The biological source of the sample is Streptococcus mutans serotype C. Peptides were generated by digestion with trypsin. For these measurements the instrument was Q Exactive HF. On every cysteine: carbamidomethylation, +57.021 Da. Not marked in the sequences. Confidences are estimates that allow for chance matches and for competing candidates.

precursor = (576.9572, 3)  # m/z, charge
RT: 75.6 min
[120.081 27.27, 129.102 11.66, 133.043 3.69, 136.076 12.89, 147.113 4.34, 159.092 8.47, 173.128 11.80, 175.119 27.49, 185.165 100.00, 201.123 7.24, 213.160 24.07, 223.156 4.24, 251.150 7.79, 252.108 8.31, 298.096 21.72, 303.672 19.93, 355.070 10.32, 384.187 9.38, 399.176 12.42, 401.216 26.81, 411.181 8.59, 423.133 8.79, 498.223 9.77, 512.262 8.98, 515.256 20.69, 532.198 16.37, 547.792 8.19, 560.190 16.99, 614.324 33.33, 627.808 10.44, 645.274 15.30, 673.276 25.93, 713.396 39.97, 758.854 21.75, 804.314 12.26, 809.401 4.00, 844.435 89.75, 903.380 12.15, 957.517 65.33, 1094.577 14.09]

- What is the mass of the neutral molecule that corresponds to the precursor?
  1727.850 Da, where the mass equals 3 times (m/z − 1.00728).

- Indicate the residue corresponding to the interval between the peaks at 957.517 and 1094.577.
  They sit 137.060 apart, and that matches histidine (H) (residue mass 137.059).

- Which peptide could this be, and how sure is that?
  LVFDCHLMVVNPER, probability 99%

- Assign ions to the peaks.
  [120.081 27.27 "imm. F", 129.102 11.66 "?", 133.043 3.69 "imm. C(cam)", 136.076 12.89 "?", 147.113 4.34 "?", 159.092 8.47 "?", 173.128 11.80 "?", 175.119 27.49 "y1", 185.165 100.00 "a2", 201.123 7.24 "?", 213.160 24.07 "b2", 223.156 4.24 "int. HL-CO", 251.150 7.79 "int. HL", 252.108 8.31 "?", 298.096 21.72 "int. CH", 303.672 19.93 "?", 355.070 10.32 "?", 384.187 9.38 "y3-NH3", 399.176 12.42 "?", 401.216 26.81 "y3", 411.181 8.59 "int. CHL", 423.133 8.79 "int. FDC", 498.223 9.77 "?", 512.262 8.98 "?", 515.256 20.69 "y4", 532.198 16.37 "?", 547.792 8.19 "y9^2", 560.190 16.99 "int. FDCH", 614.324 33.33 "y5", 627.808 10.44 "y10^2", 645.274 15.30 "?", 673.276 25.93 "?", 713.396 39.97 "y6", 758.854 21.75 "y12^2", 804.314 12.26 "?", 809.401 4.00 "?", 844.435 89.75 "y7", 903.380 12.15 "?", 957.517 65.33 "y8", 1094.577 14.09 "y9"]

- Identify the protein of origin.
  Ribulose-phosphate 3-epimerase (rpe, A0AAX1K1K1), residues 62 to 75.